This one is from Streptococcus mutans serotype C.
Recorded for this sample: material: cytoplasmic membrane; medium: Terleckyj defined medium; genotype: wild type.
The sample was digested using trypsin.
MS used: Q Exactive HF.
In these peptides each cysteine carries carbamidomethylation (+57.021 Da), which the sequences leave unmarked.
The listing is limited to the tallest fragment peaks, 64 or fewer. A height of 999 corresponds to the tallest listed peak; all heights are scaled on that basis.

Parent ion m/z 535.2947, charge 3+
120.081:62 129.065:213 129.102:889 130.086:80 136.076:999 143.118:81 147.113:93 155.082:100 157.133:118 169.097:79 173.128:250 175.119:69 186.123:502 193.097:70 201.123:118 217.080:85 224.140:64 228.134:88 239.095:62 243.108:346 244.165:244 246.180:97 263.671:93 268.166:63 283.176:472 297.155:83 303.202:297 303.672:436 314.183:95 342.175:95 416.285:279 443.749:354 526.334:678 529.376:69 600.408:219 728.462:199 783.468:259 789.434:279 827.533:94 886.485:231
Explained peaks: {"b2": 129.065, "y1-18": 129.102, "y1-17": 130.086, "immonium Y": 136.076, "y1": 147.113, "y2": 244.165, "y5(2+)": 263.671, "int. GLP": 268.166, "int. PGK": 283.176, "y5": 526.334, "y8": 783.468}
Peptide matches:
1) AGYTVTDLSGLPGKPK 90%
Formula: C72H118N18O23; Calculated mass: 1602.8617 Da; Precursor mass error: +0.3 ppm; Explained intensity: 45%; Bond coverage: 5 of 15; Organism: Streptococcus mutans; Measured neutral mass: 1602.862 Da; Order not fixed by the main ion series: A1-G2, Y3-L8, S9-L11, P12-K14